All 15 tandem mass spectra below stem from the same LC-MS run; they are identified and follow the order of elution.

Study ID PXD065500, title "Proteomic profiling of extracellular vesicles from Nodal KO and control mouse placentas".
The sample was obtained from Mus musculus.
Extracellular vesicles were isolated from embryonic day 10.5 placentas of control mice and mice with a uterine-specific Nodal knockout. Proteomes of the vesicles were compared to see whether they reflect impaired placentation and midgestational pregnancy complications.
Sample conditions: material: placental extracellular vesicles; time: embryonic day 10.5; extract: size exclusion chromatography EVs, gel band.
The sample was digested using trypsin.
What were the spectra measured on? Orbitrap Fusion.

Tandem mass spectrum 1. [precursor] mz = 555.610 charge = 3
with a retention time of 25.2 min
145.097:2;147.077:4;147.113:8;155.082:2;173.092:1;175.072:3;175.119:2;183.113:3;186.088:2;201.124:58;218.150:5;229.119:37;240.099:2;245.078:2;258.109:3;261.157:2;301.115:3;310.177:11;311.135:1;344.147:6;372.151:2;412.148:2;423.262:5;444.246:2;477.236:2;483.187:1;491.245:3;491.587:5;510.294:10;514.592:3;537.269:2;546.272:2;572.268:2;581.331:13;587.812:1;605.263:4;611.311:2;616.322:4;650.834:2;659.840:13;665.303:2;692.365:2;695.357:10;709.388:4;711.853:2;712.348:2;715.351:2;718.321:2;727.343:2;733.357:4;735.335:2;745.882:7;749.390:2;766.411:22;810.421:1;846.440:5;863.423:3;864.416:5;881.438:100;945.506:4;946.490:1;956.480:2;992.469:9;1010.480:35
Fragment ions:
m/z 147.077: a2
m/z 147.113: y1
m/z 175.072: b2
m/z 201.124: y2-NH3
m/z 218.150: y2
m/z 258.109: b3-H2O
m/z 444.246: y4
m/z 587.812: y10²⁺
m/z 605.263: y5
m/z 616.322: y11²⁺
m/z 695.357: y13²⁺
m/z 715.351: y6-H2O
m/z 733.357: y6
m/z 745.882: y14²⁺
m/z 846.440: y7
m/z 945.506: y8
Top candidate: SSTASGTQVLKC[+58.0055]PEAK
Confidence: 0.90
Protein: Integrin alpha-5 (Itga5, P11688)
Organism: Mus musculus
Another precursor seems to contribute: VEDGQASLYK, 2+, precursor 555.28. Ions: b2 229.119, y2 310.177, b3 344.147, y3 423.262, y4 510.294, y5 581.331, y6 709.388, y7 766.411, y8 881.438, y9 1010.480

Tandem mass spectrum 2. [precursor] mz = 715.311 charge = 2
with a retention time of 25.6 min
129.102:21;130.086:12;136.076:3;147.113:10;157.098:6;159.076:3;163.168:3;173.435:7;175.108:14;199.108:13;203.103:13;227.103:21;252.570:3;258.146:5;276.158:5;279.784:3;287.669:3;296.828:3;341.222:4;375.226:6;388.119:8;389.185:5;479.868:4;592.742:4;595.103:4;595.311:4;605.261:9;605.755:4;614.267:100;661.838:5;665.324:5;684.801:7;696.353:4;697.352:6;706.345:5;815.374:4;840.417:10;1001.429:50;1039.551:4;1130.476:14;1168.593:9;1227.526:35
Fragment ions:
m/z 129.102: y1-H2O
m/z 130.086: y1-NH3
m/z 136.076: immonium Y
m/z 147.113: y1
m/z 159.076: internal TG
m/z 175.108: a2
m/z 199.108: internal TP
m/z 203.103: b2
m/z 227.103: internal PE
m/z 258.146: y2-H2O
m/z 276.158: y2
m/z 375.226: y3
m/z 388.119: internal PEC[+58.0055]
m/z 595.311: y5
m/z 605.261: y11-H2O²⁺
m/z 605.755: y11-NH3²⁺
m/z 614.267: y11²⁺
m/z 696.353: y6
m/z 840.417: y8
m/z 1001.429: y9
m/z 1130.476: y10
m/z 1227.526: y11
Top candidate: TTPEC[+58.0055]GSTGYVEK
Confidence: 0.90
Protein: Protein JTB (Jtb, O88824)
Organism: Mus musculus

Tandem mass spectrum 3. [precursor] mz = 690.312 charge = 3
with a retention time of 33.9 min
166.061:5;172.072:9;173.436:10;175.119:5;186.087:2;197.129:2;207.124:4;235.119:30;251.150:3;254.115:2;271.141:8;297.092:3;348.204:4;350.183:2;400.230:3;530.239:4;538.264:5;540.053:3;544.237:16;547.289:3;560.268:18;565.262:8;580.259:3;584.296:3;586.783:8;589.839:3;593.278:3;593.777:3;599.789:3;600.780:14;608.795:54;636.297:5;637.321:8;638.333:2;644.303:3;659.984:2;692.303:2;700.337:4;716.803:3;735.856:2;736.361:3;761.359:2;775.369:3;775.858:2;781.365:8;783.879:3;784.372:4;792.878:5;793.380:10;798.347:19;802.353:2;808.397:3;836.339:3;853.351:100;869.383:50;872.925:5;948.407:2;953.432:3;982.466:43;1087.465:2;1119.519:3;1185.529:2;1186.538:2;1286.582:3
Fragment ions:
m/z 175.119: y1
m/z 207.124: internal PH-CO
m/z 235.119: internal PH
m/z 251.150: internal HL
m/z 297.092: a2
m/z 348.204: internal PHL
m/z 400.230: internal KRD
m/z 538.264: y4
m/z 544.237: b8²⁺
m/z 560.268: y9²⁺
m/z 580.259: internal PHLAC[+58.0055]
m/z 599.789: y10-H2O²⁺
m/z 600.780: b9²⁺
m/z 608.795: y10²⁺
m/z 636.297: b10²⁺
m/z 716.803: b11²⁺
m/z 798.347: y6
m/z 808.397: y13²⁺
m/z 853.351: b6
m/z 869.383: y7
m/z 872.925: y14²⁺
m/z 953.432: y15²⁺
m/z 982.466: y8
m/z 1087.465: b8
m/z 1119.519: y9
Top candidate: YC[+58.0055]EKRDPHLAC[+58.0055]VAYER
Confidence: 0.90

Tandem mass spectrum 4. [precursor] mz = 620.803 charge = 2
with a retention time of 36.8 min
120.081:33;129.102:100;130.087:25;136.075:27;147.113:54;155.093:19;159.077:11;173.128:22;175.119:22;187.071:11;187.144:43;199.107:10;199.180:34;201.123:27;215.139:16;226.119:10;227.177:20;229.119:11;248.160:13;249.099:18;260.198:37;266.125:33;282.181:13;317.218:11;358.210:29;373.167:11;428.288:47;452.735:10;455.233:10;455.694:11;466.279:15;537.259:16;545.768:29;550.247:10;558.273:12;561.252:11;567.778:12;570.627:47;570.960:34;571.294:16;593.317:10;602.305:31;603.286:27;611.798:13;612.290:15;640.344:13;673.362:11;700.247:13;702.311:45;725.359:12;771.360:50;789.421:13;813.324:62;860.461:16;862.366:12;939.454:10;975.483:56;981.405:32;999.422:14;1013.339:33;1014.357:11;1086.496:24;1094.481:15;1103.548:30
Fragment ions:
m/z 129.102: y1-H2O
m/z 130.087: y1-NH3
m/z 147.113: y1
m/z 249.099: b2-NH3
m/z 260.198: y2
m/z 266.125: b2
m/z 282.181: internal LPA
m/z 428.288: y4
m/z 455.694: b8²⁺
m/z 611.798: precursor-H2O²⁺
m/z 612.290: precursor-NH3²⁺
m/z 700.247: b6
m/z 789.421: y7
m/z 813.324: b7
m/z 860.461: y8
m/z 975.483: y9
m/z 981.405: b9
m/z 1086.496: y10-NH3
m/z 1094.481: b10
m/z 1103.548: y10
Top candidate: HQDASC[+58.0055]LPALK
Confidence: 0.90
Protein: Presequence protease, mitochondrial (Pitrm1, Q8K411)
Organism: Mus musculus

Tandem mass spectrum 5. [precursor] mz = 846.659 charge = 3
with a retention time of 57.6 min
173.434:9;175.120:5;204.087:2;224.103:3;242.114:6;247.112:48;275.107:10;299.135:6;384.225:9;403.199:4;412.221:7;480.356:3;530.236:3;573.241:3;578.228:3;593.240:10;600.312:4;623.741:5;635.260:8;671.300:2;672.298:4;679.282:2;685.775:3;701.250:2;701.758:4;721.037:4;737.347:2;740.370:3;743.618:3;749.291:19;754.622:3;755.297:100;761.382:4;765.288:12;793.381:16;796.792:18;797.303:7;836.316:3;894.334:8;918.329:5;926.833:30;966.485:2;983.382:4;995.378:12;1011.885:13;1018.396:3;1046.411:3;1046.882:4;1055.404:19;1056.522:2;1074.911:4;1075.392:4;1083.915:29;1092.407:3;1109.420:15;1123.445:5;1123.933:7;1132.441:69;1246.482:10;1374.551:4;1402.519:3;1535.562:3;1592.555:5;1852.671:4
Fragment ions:
m/z 175.120: y1
m/z 224.103: internal PGS-H2O
m/z 242.114: internal PGS
m/z 247.112: a2
m/z 275.107: b2
m/z 299.135: internal PGSG
m/z 412.221: internal PGSGI
m/z 573.241: b6
m/z 593.240: y4
m/z 623.741: y10²⁺
m/z 755.297: y20³⁺
m/z 765.288: y6
m/z 796.792: y13²⁺
m/z 797.303: y13²⁺ M+1
m/z 894.334: y7
m/z 918.329: y15-NH3²⁺
m/z 926.833: y15²⁺
m/z 983.382: y16²⁺
m/z 995.378: y8
m/z 1011.885: y17²⁺
m/z 1046.882: y18-NH3²⁺
m/z 1055.404: y18²⁺
m/z 1074.911: y19-H2O²⁺
m/z 1075.392: y19-NH3²⁺
m/z 1083.915: y19²⁺
m/z 1092.407: y9-NH3
m/z 1109.420: y9
m/z 1123.445: y20-H2O²⁺
m/z 1123.933: y20-NH3²⁺
m/z 1132.441: y20²⁺
m/z 1246.482: y10
m/z 1374.551: y11
m/z 1535.562: y12
m/z 1852.671: y15
Top candidate: C[+58.0055]LPGSGIC[+58.0055]VGC[+58.0055]QHNTEGDQC[+58.0055]ER
Confidence: 0.90

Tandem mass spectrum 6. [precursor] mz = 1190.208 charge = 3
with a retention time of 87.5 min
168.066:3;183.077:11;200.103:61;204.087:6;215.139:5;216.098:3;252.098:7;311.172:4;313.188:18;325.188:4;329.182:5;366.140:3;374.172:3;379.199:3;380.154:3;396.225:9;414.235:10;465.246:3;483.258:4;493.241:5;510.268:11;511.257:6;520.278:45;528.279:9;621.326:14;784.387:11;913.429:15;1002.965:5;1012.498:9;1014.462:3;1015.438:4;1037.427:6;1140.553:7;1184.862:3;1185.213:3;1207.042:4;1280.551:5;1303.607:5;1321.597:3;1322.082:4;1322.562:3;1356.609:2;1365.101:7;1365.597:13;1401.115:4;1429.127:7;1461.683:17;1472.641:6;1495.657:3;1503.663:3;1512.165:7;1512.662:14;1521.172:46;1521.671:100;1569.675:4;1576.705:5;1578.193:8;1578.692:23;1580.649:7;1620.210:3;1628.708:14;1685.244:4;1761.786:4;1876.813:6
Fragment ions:
m/z 183.077: b2-NH3
m/z 200.103: b2
m/z 215.139: internal IT
m/z 216.098: internal TN
m/z 311.172: y5²⁺
m/z 313.188: b3
m/z 329.182: internal ITN
m/z 374.172: internal PFE
m/z 396.225: b4-H2O
m/z 414.235: b4
m/z 510.268: b5-H2O
m/z 511.257: b5-NH3
m/z 520.278: y4
m/z 528.279: b5
m/z 621.326: y5
m/z 784.387: y6
m/z 913.429: y7
m/z 1002.965: y17²⁺
m/z 1012.498: y8
m/z 1140.553: y9
m/z 1303.607: y10
m/z 1321.597: y22²⁺
m/z 1322.082: y22²⁺ M+1
m/z 1356.609: y23-NH3²⁺
m/z 1365.101: y23²⁺
m/z 1365.597: y23²⁺ M+1
m/z 1429.127: y25²⁺
m/z 1461.683: y12
m/z 1472.641: y26²⁺
m/z 1512.165: y27-H2O²⁺
m/z 1512.662: y27-NH3²⁺
m/z 1521.172: y27²⁺
m/z 1521.671: y27²⁺ M+1
m/z 1569.675: y28-NH3²⁺
m/z 1576.705: y13
m/z 1578.193: y28²⁺
m/z 1578.692: y28²⁺ M+1
m/z 1620.210: y29-NH3²⁺
m/z 1628.708: y29²⁺
m/z 1685.244: y30²⁺
m/z 1761.786: y15
m/z 1876.813: y16
Top candidate: AQITNPSGASTEC[+58.0055]FVKDNADGTYQVEYTPFEK
Confidence: 0.90
Protein: Filamin-B (Flnb, Q80X90)
Organism: Mus musculus

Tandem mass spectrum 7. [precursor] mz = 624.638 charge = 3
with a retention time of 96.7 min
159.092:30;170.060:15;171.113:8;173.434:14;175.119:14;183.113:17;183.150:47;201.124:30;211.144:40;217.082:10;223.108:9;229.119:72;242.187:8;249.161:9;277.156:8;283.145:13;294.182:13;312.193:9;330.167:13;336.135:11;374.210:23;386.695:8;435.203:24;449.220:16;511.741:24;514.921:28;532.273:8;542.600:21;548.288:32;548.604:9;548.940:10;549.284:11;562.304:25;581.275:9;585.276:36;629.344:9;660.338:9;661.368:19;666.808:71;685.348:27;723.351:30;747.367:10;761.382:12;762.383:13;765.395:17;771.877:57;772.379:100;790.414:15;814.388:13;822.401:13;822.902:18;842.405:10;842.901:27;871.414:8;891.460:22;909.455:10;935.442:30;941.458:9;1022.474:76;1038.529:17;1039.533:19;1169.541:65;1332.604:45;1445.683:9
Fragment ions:
m/z 175.119: y1
m/z 183.150: internal PL-CO
m/z 201.124: a2
m/z 211.144: internal PL
m/z 217.082: internal DT
m/z 229.119: b2
m/z 249.161: internal LY-CO
m/z 277.156: internal LY
m/z 294.182: internal TPL-H2O
m/z 312.193: internal TPL
m/z 330.167: b3
m/z 336.135: y2
m/z 374.210: internal PLY
m/z 386.695: y6²⁺
m/z 435.203: y3
m/z 511.741: y8²⁺
m/z 514.921: y12³⁺
m/z 548.288: y4
m/z 548.604: y13³⁺
m/z 548.940: y13³⁺ M+1
m/z 549.284: y13³⁺ M+2
m/z 585.276: y9²⁺
m/z 666.808: y10²⁺
m/z 685.348: y5
m/z 723.351: y11²⁺
m/z 771.877: y12²⁺
m/z 772.379: y6
m/z 822.401: y13²⁺
m/z 822.902: y13²⁺ M+1
m/z 935.442: y7
m/z 1022.474: y8
m/z 1169.541: y9
m/z 1332.604: y10
m/z 1445.683: y11
Top candidate: LDTPLYFSYSHLVC[+58.0055]R
Confidence: 0.90
Protein: Prolyl 3-hydroxylase 1 (P3h1, Q3V1T4)
Organism: Mus musculus

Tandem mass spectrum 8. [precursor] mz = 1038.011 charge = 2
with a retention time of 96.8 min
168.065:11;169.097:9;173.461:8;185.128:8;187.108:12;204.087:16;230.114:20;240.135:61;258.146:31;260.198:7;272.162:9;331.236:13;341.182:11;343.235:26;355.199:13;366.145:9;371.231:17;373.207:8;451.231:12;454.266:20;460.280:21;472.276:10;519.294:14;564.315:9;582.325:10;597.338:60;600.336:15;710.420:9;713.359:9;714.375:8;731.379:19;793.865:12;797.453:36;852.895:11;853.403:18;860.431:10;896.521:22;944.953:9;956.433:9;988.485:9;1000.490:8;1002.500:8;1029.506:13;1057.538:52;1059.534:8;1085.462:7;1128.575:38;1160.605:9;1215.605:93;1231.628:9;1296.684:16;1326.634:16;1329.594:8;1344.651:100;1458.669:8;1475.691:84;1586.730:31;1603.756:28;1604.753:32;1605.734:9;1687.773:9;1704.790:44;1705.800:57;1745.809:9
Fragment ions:
m/z 169.097: b2-H2O
m/z 185.128: internal AL
m/z 187.108: b2
m/z 230.114: internal TQ
m/z 240.135: b3-H2O
m/z 258.146: b3
m/z 260.198: y2
m/z 272.162: internal SAL
m/z 331.236: y3
m/z 343.235: a4
m/z 371.231: b4
m/z 373.207: internal SALT
m/z 451.231: internal IHEA
m/z 454.266: b5-H2O
m/z 460.280: y4
m/z 472.276: b5
m/z 582.325: b6-H2O
m/z 597.338: y5
m/z 600.336: b6
m/z 710.420: y6
m/z 713.359: b7-H2O
m/z 731.379: b7
m/z 793.865: y14-NH3²⁺
m/z 797.453: y7
m/z 852.895: y15²⁺
m/z 853.403: y15²⁺ M+1
m/z 860.431: b8
m/z 896.521: y8
m/z 944.953: y17²⁺
m/z 988.485: y18²⁺
m/z 1000.490: b10-H2O
m/z 1029.506: precursor-NH3²⁺
m/z 1057.538: y9
m/z 1128.575: y10
m/z 1215.605: y11
m/z 1326.634: y12-H2O
m/z 1344.651: y12
m/z 1458.669: y13-NH3
m/z 1475.691: y13
m/z 1586.730: y14-NH3
m/z 1603.756: y14
m/z 1604.753: y14 M+1
m/z 1605.734: y14 M+2
m/z 1687.773: y15-NH3
m/z 1704.790: y15
m/z 1705.800: y15 M+1
Top candidate: VSALTQMESAC[+58.0055]VSIHEALK
Confidence: 0.90
Protein: Transmembrane emp24 domain-containing protein 7 (Tmed7, D3YZZ5)
Organism: Mus musculus

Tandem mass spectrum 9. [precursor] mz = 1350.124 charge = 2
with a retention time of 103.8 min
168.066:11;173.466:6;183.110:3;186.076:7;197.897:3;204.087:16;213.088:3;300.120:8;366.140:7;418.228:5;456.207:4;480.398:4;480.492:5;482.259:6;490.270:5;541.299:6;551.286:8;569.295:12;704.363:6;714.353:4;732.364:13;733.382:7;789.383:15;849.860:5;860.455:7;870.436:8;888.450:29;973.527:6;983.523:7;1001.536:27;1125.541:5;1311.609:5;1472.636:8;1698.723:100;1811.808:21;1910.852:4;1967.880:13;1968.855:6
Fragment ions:
m/z 213.088: internal PD
m/z 300.120: b3
m/z 418.228: y4
m/z 456.207: b5
m/z 482.259: internal PDVGL
m/z 541.299: a6
m/z 551.286: b6-H2O
m/z 569.295: b6
m/z 704.363: a7
m/z 714.353: b7-H2O
m/z 732.364: b7
m/z 733.382: y7
m/z 789.383: b8
m/z 849.860: y15²⁺
m/z 860.455: a9
m/z 870.436: b9-H2O
m/z 888.450: b9
m/z 973.527: a10
m/z 983.523: b10-H2O
m/z 1001.536: b10
m/z 1125.541: y10
m/z 1311.609: y12
m/z 1472.636: y13
m/z 1698.723: y15
m/z 1811.808: y16
m/z 1910.852: y17
m/z 1967.880: y18
m/z 1968.855: y18 M+1
Top candidate: SPDVGLYGVIPEC[+58.0055]GETYQSDLAEAK
Confidence: 0.90
Protein: Ras GTPase-activating-like protein IQGAP1 (Iqgap1, Q9JKF1)
Organism: Mus musculus

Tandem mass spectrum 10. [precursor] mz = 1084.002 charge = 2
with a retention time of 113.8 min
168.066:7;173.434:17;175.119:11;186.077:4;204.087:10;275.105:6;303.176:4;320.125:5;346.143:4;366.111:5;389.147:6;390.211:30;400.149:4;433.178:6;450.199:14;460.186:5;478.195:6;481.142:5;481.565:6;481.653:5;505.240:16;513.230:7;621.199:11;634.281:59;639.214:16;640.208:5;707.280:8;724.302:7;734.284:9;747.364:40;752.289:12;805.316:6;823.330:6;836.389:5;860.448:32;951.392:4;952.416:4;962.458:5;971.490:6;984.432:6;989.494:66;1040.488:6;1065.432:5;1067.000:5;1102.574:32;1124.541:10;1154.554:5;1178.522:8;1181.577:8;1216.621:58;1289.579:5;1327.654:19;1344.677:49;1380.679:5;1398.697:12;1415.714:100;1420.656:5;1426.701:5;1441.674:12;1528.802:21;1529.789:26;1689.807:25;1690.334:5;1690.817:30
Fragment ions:
m/z 175.119: y1
m/z 275.105: internal C[+58.0055]I
m/z 303.176: y2
m/z 320.125: internal DGF
m/z 346.143: internal C[+58.0055]IA
m/z 366.111: internal GFC[+58.0055]
m/z 390.211: y3
m/z 450.199: a5
m/z 460.186: b5-H2O
m/z 478.195: b5
m/z 481.142: internal DGFC[+58.0055]
m/z 505.240: y4
m/z 621.199: b6-H2O
m/z 634.281: y5
m/z 639.214: b6
m/z 640.208: b6 M+1
m/z 724.302: a7
m/z 734.284: b7-H2O
m/z 747.364: y6
m/z 752.289: b7
m/z 805.316: b8-H2O
m/z 823.330: b8
m/z 860.448: y7
m/z 951.392: b9
m/z 971.490: y8-H2O
m/z 989.494: y8
m/z 1065.432: b10
m/z 1102.574: y9
m/z 1178.522: b11
m/z 1216.621: y10
m/z 1327.654: y11-NH3
m/z 1344.677: y11
m/z 1398.697: y12-NH3
m/z 1415.714: y12
m/z 1420.656: b13
m/z 1528.802: y13
m/z 1529.789: y13 M+1
m/z 1689.807: y14
m/z 1690.817: y14 M+1
Top candidate: ASDGFC[+58.0055]IAQNIELIEDSQR
Confidence: 0.90

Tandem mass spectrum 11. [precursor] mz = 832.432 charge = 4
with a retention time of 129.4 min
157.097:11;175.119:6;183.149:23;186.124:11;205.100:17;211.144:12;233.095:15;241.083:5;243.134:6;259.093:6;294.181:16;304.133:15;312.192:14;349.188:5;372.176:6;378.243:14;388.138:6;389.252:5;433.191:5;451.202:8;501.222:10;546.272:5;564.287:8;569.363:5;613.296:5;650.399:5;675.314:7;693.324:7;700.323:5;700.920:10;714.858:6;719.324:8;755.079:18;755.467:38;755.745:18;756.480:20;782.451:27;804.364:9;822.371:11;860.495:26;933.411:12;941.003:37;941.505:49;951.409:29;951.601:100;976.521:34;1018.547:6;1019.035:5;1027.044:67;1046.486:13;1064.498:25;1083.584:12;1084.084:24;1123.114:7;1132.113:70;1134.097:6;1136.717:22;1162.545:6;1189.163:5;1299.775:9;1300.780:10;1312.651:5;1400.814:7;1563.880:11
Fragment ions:
m/z 157.097: internal GV
m/z 175.119: y1
m/z 183.149: internal LP-CO
m/z 186.124: y3-H2O²⁺
m/z 205.100: a2
m/z 211.144: internal LP
m/z 233.095: b2
m/z 241.083: internal EE-H2O
m/z 243.134: internal LE
m/z 259.093: internal EE
m/z 294.181: internal PVP
m/z 304.133: b3
m/z 312.192: internal PIT
m/z 349.188: internal YGK
m/z 372.176: internal LEE
m/z 378.243: y7²⁺
m/z 388.138: internal EEE
m/z 389.252: y3
m/z 433.191: b4-H2O
m/z 451.202: b4
m/z 501.222: internal LEEE
m/z 546.272: b5-H2O
m/z 564.287: b5
m/z 650.399: y12²⁺
m/z 675.314: b6-H2O
m/z 693.324: b6
m/z 700.920: y13²⁺
m/z 755.079: y21³⁺
m/z 755.467: y7
m/z 756.480: y7 M+1
m/z 782.451: y14²⁺
m/z 804.364: b7-H2O
m/z 822.371: b7
m/z 860.495: y16²⁺
m/z 933.411: b8-H2O
m/z 941.003: y17²⁺
m/z 941.505: y17²⁺ M+1
m/z 951.409: b8
m/z 951.601: y9
m/z 976.521: y18²⁺
m/z 1027.044: y19²⁺
m/z 1046.486: b9-H2O
m/z 1064.498: b9
m/z 1083.584: y20²⁺
m/z 1084.084: y20²⁺ M+1
m/z 1123.114: y21-H2O²⁺
m/z 1132.113: y21²⁺
m/z 1136.717: y11
m/z 1299.775: y12
m/z 1300.780: y12 M+1
m/z 1400.814: y13
m/z 1563.880: y14
Top candidate: TMAFLEEELPITAC[+58.0055]GVYTYGKPVPGLVTLR
Confidence: 0.90
Protein: Pregnancy zone protein (Pzp, Q61838)
Organism: Mus musculus

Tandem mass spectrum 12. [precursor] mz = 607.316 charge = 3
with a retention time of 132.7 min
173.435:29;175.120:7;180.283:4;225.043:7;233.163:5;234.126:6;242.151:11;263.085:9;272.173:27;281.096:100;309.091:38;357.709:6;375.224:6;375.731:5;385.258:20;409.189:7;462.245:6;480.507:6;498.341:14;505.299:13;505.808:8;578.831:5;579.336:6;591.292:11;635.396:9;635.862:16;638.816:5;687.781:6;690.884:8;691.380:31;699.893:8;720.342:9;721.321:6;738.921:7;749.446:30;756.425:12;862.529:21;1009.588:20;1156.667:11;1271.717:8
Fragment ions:
m/z 175.120: y1
m/z 242.151: internal LQ
m/z 272.173: y2
m/z 281.096: a2
m/z 309.091: b2
m/z 375.224: y6²⁺
m/z 375.731: y6²⁺ M+1
m/z 385.258: y3
m/z 409.189: internal NFF
m/z 498.341: y4
m/z 505.299: y8²⁺
m/z 505.808: y8²⁺ M+1
m/z 578.831: y9²⁺
m/z 579.336: y9²⁺ M+1
m/z 635.396: y5
m/z 635.862: y10²⁺
m/z 691.380: y11-NH3²⁺
m/z 699.893: y11²⁺
m/z 749.446: y6
m/z 756.425: y12²⁺
m/z 862.529: y7
m/z 1009.588: y8
m/z 1156.667: y9
Top candidate: C[+58.0055]FLQNFFINHLLPR
Confidence: 0.90
Protein: 11-beta-hydroxysteroid dehydrogenase type 2 (Hsd11b2, P51661)
Organism: Mus musculus

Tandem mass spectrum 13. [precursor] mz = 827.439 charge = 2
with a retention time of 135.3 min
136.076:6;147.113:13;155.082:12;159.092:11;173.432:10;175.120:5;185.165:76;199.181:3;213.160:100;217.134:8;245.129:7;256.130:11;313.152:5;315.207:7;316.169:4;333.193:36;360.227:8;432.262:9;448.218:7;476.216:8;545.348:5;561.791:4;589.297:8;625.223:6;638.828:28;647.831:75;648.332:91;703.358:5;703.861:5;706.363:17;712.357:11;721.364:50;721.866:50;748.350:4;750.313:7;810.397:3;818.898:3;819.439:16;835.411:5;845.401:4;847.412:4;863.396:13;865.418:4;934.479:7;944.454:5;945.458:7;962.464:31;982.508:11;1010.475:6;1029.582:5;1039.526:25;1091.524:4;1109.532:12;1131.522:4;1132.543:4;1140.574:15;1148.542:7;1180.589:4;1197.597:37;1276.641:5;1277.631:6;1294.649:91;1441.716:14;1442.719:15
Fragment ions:
m/z 136.076: immonium Y
m/z 147.113: y1
m/z 155.082: internal PG
m/z 159.092: immonium W
m/z 185.165: a2
m/z 213.160: b2
m/z 217.134: internal FP-CO
m/z 245.129: internal FP
m/z 256.130: internal PGT
m/z 313.152: internal PGTG
m/z 316.169: y2-NH3
m/z 333.193: y2
m/z 360.227: b3
m/z 432.262: y3
m/z 476.216: internal PGTGY
m/z 545.348: y4
m/z 561.791: y9-H2O²⁺
m/z 589.297: internal PGTGYL
m/z 638.828: y11-H2O²⁺
m/z 647.831: y11²⁺
m/z 648.332: y11²⁺ M+1
m/z 706.363: y5
m/z 712.357: y12-H2O²⁺
m/z 721.364: y12²⁺
m/z 721.866: y12²⁺ M+1
m/z 819.439: y6
m/z 982.508: y7
m/z 1039.526: y8
m/z 1091.524: b10-H2O
m/z 1109.532: b10
m/z 1140.574: y9
m/z 1197.597: y10
m/z 1276.641: y11-H2O
m/z 1277.631: y11-NH3
m/z 1294.649: y11
m/z 1441.716: y12
m/z 1442.719: y12 M+1
Top candidate: VIFPGTGYLC[+58.0055]LVWK
Confidence: 0.90
Protein: Fatty acid synthase (Fasn, P19096)
Organism: Mus musculus

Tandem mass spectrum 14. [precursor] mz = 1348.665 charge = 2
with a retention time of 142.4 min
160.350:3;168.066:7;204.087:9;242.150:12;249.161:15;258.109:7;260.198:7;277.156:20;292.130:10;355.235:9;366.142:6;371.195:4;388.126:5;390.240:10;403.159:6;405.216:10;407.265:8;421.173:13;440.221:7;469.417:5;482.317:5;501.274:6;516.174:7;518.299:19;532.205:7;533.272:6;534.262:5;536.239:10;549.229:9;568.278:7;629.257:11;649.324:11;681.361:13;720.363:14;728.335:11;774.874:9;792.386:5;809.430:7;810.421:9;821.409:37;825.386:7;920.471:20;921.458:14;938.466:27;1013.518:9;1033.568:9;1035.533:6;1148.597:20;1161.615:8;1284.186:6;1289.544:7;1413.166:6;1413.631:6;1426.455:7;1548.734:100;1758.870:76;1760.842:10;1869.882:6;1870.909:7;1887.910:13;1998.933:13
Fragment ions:
m/z 242.150: internal LQ
m/z 249.161: a2
m/z 258.109: internal QE
m/z 260.198: y2
m/z 277.156: b2
m/z 292.130: internal QY
m/z 355.235: internal LLQ
m/z 371.195: internal EQL
m/z 390.240: b3
m/z 403.159: internal YQE-H2O
m/z 405.216: internal LQY
m/z 421.173: internal YQE
m/z 501.274: b4-NH3
m/z 516.174: internal PC[+58.0055]EQ
m/z 518.299: b4
m/z 532.205: internal C[+58.0055]EQL
m/z 533.272: internal LQYQ
m/z 536.239: y4
m/z 549.229: internal QYQE
m/z 629.257: internal PC[+58.0055]EQL
m/z 649.324: y5
m/z 681.361: b5
m/z 720.363: y6
m/z 728.335: internal PC[+58.0055]EQLV
m/z 774.874: y13²⁺
m/z 792.386: b6-NH3
m/z 809.430: b6
m/z 821.409: y7
m/z 920.471: y8
m/z 938.466: b7
m/z 1033.568: y9
m/z 1035.533: b8
m/z 1148.597: b9
m/z 1161.615: y10
m/z 1548.734: y13
m/z 1758.870: y15
m/z 1869.882: y16-H2O
m/z 1870.909: y16-NH3
m/z 1887.910: y16
m/z 1998.933: y17-NH3
Top candidate: YLLQYQEPIPC[+58.0055]EQLVTALC[+58.0055]DIK
Confidence: 0.90
Protein: Proteasome subunit alpha type-4 (Psma4, Q9R1P0)
Organism: Mus musculus

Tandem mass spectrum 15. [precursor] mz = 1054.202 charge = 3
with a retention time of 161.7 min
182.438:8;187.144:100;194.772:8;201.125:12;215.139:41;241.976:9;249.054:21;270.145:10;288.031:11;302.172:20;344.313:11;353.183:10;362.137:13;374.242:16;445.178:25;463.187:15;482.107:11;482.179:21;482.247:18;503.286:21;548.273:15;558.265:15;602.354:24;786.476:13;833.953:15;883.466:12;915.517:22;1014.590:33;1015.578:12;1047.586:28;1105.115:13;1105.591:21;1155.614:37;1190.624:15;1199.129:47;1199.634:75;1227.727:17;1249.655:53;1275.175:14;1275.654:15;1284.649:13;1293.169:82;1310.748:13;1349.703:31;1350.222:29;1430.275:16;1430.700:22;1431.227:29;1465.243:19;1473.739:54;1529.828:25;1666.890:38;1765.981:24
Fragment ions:
m/z 187.144: a2
m/z 201.125: internal LS
m/z 215.139: b2
m/z 249.054: internal SC[+58.0055]
m/z 302.172: b3
m/z 362.137: internal LSC[+58.0055]
m/z 374.242: y3
m/z 445.178: b4-H2O
m/z 463.187: b4
m/z 503.286: y4
m/z 558.265: b5-H2O
m/z 602.354: y5
m/z 786.476: y7
m/z 833.953: y15²⁺
m/z 915.517: y8
m/z 1014.590: y9
m/z 1015.578: y9 M+1
m/z 1047.586: y20²⁺
m/z 1155.614: y22²⁺
m/z 1190.624: y23-NH3²⁺
m/z 1199.129: y23²⁺
m/z 1199.634: y23²⁺ M+1
m/z 1249.655: y24²⁺
m/z 1284.649: y25-NH3²⁺
m/z 1293.169: y25²⁺
m/z 1349.703: y26²⁺
m/z 1350.222: y26²⁺ M+1
m/z 1465.243: y28-NH3²⁺
m/z 1473.739: y28²⁺
m/z 1529.828: y14
m/z 1666.890: y15
m/z 1765.981: y16
Top candidate: TLSC[+58.0055]LSTSTDAASVVHSTDLVVEAIVENLK
Confidence: 0.90
Protein: Hydroxyacyl-coenzyme A dehydrogenase, mitochondrial (Hadh, Q61425)
Organism: Mus musculus